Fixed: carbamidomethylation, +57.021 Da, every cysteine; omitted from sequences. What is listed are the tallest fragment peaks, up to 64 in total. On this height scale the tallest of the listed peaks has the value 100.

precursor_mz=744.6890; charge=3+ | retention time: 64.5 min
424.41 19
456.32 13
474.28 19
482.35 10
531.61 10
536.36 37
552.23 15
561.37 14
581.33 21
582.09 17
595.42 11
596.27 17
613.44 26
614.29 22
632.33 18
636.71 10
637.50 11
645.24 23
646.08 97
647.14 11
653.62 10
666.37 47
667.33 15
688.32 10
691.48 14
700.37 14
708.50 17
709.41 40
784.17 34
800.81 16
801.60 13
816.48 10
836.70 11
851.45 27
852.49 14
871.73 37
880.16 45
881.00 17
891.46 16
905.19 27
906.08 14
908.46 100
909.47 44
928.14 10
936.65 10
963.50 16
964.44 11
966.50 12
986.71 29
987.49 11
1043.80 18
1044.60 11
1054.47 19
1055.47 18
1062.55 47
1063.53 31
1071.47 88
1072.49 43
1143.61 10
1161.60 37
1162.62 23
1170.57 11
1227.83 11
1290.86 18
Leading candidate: SGDTLSAIAM(+15.99)VVYGNANQYNK
Confidence in the match: 0.99
Close rivals: none
Formula: C95H150N26O34S
Calculated mass: 2231.0528 Da
Precursor error: -3.4 ppm
Matched intensity: 62%
Bonds covered: 15 of 20
Protein: Potassium binding protein Kbp (ygaU, Q88R76)
Location: 101-121
Residues whose order the peaks leave open: S1-T4, I8-A9, N15-A16
Fragment matches:
908.46: y8
1071.47: y9
1062.55: b11
666.37: y5
880.16: y16++
909.47: y8 M+1
1072.49: y9 M+1
1161.60: b12
536.36: y9++
784.17: b16++
1063.53: b11 M+1
986.71: b19++
851.45: y7
905.19: b18++
1162.62: b12 M+1
581.33: b12++
474.28: b5
1054.47: y9-NH3
632.33: b7
1043.80: b20++
963.50: b10
891.46: y8-NH3
667.33: y5 M+1
552.23: y4
852.49: y7 M+1
691.48: b14++
561.37: b6
836.70: y15++
1170.57: y10
964.44: b10 M+1
482.35: b10++
816.48: b9
936.65: y17++
1143.61: b12-H2O

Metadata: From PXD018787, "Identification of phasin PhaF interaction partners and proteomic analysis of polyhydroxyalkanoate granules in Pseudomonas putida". The biological material was derived from Pseudomonas putida KT2440. The study identifies proteins interacting with the PHA granule phasin PhaF in Pseudomonas putida KT2440 by His6-PhaF pull-down compared with no-bait controls on Ni-Sepharose. Separately, the PHA granule-associated proteome was determined using granules isolated by glycerol or sucrose gradient methods from cells grown under nitrogen-limited, PHA-accumulating conditions. Sample conditions: strain: KT2440; material: PHA granules; medium: M63 nitrogen-limited minimal medium with 15 mM sodium octanoate; time: 24 hours; extract: sucrose gradient granule isolation. The proteins were cleaved with trypsin. How were the spectra acquired? On LTQ Orbitrap Velos, using CID. Fragment masses are of low resolution, good to about 0.5 m/z.